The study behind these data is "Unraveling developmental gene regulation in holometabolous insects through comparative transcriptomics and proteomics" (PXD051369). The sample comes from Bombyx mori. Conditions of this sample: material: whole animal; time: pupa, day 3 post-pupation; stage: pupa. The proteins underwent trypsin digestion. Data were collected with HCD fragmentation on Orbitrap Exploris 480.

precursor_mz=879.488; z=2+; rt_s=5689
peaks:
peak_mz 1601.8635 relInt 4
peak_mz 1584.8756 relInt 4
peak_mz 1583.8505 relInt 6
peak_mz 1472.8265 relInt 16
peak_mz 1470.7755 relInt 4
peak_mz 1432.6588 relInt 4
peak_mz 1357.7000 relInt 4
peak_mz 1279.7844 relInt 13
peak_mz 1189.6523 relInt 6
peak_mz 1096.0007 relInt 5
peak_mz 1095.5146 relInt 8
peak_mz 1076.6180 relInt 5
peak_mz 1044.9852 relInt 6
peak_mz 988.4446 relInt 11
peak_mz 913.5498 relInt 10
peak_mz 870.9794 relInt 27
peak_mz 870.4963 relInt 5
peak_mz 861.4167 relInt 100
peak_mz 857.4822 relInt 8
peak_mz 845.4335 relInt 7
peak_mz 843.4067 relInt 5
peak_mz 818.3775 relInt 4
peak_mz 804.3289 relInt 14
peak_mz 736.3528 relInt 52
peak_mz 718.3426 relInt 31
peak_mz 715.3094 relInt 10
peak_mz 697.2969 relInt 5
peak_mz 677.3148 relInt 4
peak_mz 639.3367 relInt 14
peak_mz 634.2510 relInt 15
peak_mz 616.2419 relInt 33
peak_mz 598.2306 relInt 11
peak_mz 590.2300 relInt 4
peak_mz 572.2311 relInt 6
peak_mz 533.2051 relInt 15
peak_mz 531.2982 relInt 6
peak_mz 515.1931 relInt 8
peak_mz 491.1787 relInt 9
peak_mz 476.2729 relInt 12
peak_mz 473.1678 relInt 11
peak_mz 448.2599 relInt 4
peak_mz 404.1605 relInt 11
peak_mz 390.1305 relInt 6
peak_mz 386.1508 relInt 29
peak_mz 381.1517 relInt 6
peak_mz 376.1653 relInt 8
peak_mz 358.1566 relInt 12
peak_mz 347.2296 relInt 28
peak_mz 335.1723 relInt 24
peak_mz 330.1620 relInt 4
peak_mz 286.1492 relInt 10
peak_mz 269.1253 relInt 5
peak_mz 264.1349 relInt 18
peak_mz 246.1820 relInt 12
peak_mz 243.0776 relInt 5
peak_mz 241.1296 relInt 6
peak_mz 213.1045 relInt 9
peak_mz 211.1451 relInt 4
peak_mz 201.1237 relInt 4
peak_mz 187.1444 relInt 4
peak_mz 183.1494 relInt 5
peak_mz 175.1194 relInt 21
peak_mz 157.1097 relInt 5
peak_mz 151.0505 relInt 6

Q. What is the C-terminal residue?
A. That is arginine (R).

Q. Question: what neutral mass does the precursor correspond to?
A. The neutral mass is 1756.961 Da, from (m/z − 1.00728) × 2.

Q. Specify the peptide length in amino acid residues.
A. It contains 15 residues.

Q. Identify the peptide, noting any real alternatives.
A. REPWLYPAATTALIR - 99%

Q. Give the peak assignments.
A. {"870.9794": "precursor-NH3++", "175.1194": "y1+", "1472.8265": "y13+", "913.5498": "y9+", "286.1492": "b2+", "845.4335": "b6+", "1583.8505": "b14+", "870.4963": "precursor-H2O++", "269.1253": "b2-NH3+", "1076.6180": "y10+", "157.1097": "y1-H2O+", "1601.8635": "y14+", "1357.7000": "b12+", "1470.7755": "b13+"}

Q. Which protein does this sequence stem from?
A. Glucosidase II subunit alpha (101739156, L8B8U1), residues 667 to 681; the same sequence is also encoded elsewhere (other genes: 1).

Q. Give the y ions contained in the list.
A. y1, y9, y10, y13 and y14.